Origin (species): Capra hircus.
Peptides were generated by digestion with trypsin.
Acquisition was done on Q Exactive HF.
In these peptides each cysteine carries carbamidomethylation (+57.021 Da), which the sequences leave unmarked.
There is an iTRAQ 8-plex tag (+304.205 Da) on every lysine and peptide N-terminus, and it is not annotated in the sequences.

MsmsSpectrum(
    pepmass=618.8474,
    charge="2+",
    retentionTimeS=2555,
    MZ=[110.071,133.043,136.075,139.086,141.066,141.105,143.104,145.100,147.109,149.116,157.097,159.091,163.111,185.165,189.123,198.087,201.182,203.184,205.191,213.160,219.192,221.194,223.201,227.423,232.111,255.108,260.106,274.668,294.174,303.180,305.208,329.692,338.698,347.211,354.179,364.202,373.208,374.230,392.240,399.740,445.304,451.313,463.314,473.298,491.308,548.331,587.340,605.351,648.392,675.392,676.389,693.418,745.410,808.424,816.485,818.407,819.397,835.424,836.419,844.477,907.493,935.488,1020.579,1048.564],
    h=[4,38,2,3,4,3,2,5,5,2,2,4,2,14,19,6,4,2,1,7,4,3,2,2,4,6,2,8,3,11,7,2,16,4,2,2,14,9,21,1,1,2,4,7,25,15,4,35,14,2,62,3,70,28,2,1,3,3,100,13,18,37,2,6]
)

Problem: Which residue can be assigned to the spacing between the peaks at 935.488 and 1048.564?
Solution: Gap of 113.076 observed, consistent with residue mass 113.084 for leucine or isoleucine (L/I).

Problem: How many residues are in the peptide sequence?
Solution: Residues: 10.

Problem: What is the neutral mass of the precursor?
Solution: It is 1235.680 Da, since (m/z − 1.00728) × 2 gives that value.

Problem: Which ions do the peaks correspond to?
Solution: C(cam) immonium 133.04 | internal VG 157.10 | internal VL-CO 185.17 | y2 189.12 | internal VL 213.16 | internal CV-CO 232.11 | internal CV 260.11 | intact tag 305.21 | b1 392.24 | a2 463.31 | b2-H2O 473.30 | b2 491.31 | b3 548.33 | b4-H2O 587.34 | b4 605.35 | a5 648.39 | b5 676.39 | a6 808.42 | b6-H2O 818.41 | b6 836.42 | a7 907.49 | b7 935.49 | a8 1020.58 | b8 1048.56

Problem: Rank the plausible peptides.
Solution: SVGGACVLVA (very strong)

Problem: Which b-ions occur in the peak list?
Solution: b1, b2, b3, b4, b5, b6, b7 and b8.

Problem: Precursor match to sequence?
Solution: That is an error of -3.9 ppm, since the calculated m/z is 618.8498.